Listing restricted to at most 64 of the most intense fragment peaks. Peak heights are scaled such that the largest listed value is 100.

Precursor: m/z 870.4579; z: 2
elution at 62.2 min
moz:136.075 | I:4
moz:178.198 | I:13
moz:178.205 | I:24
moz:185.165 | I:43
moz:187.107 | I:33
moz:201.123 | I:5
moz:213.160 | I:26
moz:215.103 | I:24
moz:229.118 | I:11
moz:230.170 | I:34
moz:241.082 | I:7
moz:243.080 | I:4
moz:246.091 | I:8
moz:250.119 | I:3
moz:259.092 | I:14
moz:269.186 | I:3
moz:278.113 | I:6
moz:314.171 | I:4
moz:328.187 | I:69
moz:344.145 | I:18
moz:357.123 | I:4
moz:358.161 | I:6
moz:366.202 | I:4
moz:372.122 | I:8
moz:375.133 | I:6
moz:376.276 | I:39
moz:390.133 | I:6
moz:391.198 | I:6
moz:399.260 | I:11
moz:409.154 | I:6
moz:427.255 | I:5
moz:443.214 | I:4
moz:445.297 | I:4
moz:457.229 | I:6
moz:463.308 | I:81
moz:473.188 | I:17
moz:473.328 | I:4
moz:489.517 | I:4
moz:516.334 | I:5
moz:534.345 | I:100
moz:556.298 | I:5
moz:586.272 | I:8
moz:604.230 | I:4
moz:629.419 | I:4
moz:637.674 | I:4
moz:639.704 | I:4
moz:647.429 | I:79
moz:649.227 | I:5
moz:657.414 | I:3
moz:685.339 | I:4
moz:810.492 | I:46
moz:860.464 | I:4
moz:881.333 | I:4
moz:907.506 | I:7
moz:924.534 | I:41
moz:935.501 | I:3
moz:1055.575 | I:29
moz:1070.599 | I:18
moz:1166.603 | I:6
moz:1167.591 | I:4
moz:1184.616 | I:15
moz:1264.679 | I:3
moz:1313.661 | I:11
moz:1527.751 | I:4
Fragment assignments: y1+ 376.276; y2+ 463.308; y3+ 534.345; y4+ 647.429; y5+ 810.492; y6+ 924.534; y7+ 1055.575; y8+ 1184.616; y9+ 1313.661; y11+ 1527.751; b2+ 213.160; b3+ 328.187; b4+ 427.255; b5+ 556.298; b6+ 685.339; y2-H2O+ 445.297; y3-H2O+ 516.334; y4-H2O+ 629.419; y6-NH3+ 907.506; y8-H2O+ 1166.603; y8-NH3+ 1167.591; a2+ 185.165; a4+ 399.260; internal VD-CO 187.107; internal VE-CO 201.123; internal VD 215.103; internal VE 229.118; internal EE-H2O 241.082; internal MN 246.091; internal NY-CO 250.119; internal EE 259.092; internal NY 278.113; internal VDV 314.171; internal DVE 344.145; internal EMN-H2O 357.123; internal VEE 358.161; internal EEM-H2O 372.122; internal EMN 375.133; internal EEM 390.133; internal NYL 391.198; internal MNY 409.154; internal VDVE 443.214; internal DVEE 473.188; imm Y 136.075; whole tag 230.170
Matches:
1. LVDVEEMNYLASK(tmt): 99%
Mods: a TMT 6/10/11-plex tag on K13
Chemical formula: C74[13C]4H127N16[15N]O25S
Explained intensity: 88%
Bond coverage: 11 of 12
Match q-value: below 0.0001
Species: Mus musculus
Neutral mass: 1738.901 Da
Residues whose order the peaks leave open: L1-V2

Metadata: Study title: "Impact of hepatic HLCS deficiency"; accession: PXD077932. In terms of species, the sample is from Mus musculus. Sample conditions: run type: fraction series; material: liver; genotype: Hlcs floxed; time: 24 h fasted; tmt mix: eGFP-injected control and iCre-injected Hlcs liver knockout; fraction: 14. Cleaved with trypsin. Setup: Orbitrap Fusion Lumos, HCD.